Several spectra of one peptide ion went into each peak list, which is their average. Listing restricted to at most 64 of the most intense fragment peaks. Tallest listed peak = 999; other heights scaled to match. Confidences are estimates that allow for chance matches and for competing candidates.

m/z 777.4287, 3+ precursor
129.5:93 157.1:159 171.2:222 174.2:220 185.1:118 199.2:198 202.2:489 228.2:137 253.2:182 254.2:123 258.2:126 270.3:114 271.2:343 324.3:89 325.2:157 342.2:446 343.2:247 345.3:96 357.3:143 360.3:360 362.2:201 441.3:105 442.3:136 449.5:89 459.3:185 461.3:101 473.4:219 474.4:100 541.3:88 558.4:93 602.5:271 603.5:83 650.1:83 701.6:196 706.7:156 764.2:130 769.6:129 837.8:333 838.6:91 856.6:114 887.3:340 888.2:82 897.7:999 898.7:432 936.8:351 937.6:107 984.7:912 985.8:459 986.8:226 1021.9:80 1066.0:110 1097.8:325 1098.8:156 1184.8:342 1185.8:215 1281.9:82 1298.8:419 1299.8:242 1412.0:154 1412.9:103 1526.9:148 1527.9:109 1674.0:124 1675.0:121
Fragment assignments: 473.4 -> y4, 602.5 -> y5, 701.6 -> y6, 897.7 -> y8, 449.5 -> y8++, 984.7 -> y9, 1097.8 -> y10, 1184.8 -> y11, 1298.8 -> y12, 650.1 -> y12++, 1412.0 -> y13, 706.7 -> y13++, 1526.9 -> y14, 764.2 -> y14++, 1674.0 -> y15, 837.8 -> y15++, 887.3 -> y16++, 936.8 -> y17++, 1021.9 -> y19++, 202.2 -> b2, 459.3 -> b5, 558.4 -> b6, 185.1 -> b2-NH3, 271.2 -> b3-H2O, 441.3 -> b5-H2O, 442.3 -> b5-NH3, 541.3 -> b6-NH3, 174.2 -> a2, 342.2 -> b4-H2O or y3-H2O, 360.3 -> b4 or y3, 603.5 -> y5 13C, 898.7 -> y8 13C, 985.8 -> y9 13C, 1098.8 -> y10 13C, 1185.8 -> y11 13C, 1299.8 -> y12 13C, 1412.9 -> y13 13C, 1527.9 -> y14 13C, 1675.0 -> y15 13C
Ranking:
1. NSSAVVVFDLNSLSPVVEIGRK (high, 90%)
2. NSSAVVVFDLNSLSPVVEGIRK (very low, 5%)
The peaks leave doubt about the order of one residue pair.
Modifications: none

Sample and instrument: The material is from Zea mays. Method used for fragmentation: HCD. Fragment tolerance: 0.5 m/z.